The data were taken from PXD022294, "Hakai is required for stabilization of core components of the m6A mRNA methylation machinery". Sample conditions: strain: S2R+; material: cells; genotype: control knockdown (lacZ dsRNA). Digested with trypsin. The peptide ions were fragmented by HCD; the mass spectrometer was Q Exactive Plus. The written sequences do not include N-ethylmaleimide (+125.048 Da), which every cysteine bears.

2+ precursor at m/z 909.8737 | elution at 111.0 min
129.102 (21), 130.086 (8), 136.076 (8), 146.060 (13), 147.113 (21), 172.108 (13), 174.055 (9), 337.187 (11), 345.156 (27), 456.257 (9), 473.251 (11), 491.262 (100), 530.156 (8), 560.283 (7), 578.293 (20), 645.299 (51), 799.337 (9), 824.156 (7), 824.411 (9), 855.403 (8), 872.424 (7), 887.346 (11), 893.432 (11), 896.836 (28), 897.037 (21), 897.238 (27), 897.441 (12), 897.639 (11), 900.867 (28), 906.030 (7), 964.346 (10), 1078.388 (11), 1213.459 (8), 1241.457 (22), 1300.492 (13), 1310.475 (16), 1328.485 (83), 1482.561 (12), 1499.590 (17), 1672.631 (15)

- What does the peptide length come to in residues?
  It contains 14 residues.

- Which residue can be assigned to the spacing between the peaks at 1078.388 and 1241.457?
  The spacing comes out at 163.069. That corresponds to tyrosine (Y), residue mass 163.063.

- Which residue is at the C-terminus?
  Residue: lysine (K).

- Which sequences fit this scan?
  1) CEGDYRDNYSPGW[Trp->Kynurenin]K | fairly confident

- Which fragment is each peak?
  129.102: y1-H2O; 130.086: y1-NH3; 136.076: immonium Y; 147.113: y1; 337.187: y2; 345.156: int(PGW[Trp->Kynurenin]); 473.251: y4-H2O; 491.262: y4; 530.156: b4; 560.283: y5-H2O; 578.293: y5; 645.299: y10++; 855.403: y7; 900.867: p-H2O++; 964.346: b7; 1078.388: b8; 1213.459: a9; 1241.457: b9; 1300.492: a10; 1310.475: b10-H2O; 1328.485: b10; 1482.561: b12; 1672.631: b13

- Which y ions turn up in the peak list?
  y1, y2, y4, y5, y7 and y10.

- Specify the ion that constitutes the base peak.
  m/z 491.262 = y4; the last 4 residues (PGWK), charge 1+.

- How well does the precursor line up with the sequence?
  The calculated m/z comes out at 909.8730, for an error of +0.7 ppm.